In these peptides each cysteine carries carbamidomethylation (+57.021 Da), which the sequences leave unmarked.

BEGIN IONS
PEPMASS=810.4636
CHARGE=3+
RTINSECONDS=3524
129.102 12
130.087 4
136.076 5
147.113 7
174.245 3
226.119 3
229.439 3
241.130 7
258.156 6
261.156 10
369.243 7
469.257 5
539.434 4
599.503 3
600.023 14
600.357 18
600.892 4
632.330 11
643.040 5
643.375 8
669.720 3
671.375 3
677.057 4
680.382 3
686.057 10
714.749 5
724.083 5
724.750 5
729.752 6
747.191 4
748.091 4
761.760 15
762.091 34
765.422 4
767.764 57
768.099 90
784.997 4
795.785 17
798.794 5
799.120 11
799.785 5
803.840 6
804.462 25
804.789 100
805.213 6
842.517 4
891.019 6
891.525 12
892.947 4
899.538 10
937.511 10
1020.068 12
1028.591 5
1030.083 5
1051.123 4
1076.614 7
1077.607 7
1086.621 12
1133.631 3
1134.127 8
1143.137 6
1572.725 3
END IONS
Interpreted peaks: y1 +K 147.113, y2 +N 261.156, y5 +EEL 632.330, y17^2+ 1030.083, y18^2+ +I 1086.621, y18^3+ 724.750, b2 +TR 258.156, b6^2+ 369.243, b13^2+ 784.997, b15^2+ +ND 899.538, b17^2+ +EE 1028.591, y1-18 129.102, y1-17 130.087, y18-18^2+ 1077.607, b2-17 241.130, b15-17^2+ 891.019, b17-17^2+ 1020.068, b18-17^2+ 1076.614, b19-17^2+ 1133.631, prec-18^3+ 804.462, prec-17^3+ 804.789, b15-17^2+ 13C 891.525, b19-17^2+ 13C 1134.127
Plausible peptides: {"TRIIPRHLQLAIRNDEELNK": "strong"}
Calculated monoisotopic mass: 2428.3663 Da
Explained intensity: 41%
Cleavages seen: 8 of 19
Protein's organism: Trichoplusia ni
Measured neutral mass: 2428.369 Da

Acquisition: The sample was taken from Trichoplusia ni. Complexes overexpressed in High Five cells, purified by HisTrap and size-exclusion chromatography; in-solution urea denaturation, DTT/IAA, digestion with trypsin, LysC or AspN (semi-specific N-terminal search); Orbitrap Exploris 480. Sample conditions: strain: High Five cells; material: purified recombinant human UBR4/KCMF1/CALM1 complex with copurified insect proteins; extract: HisTrap affinity and size-exclusion purification. The proteins had been digested by trypsin. Data were collected with HCD fragmentation on Orbitrap Exploris 480.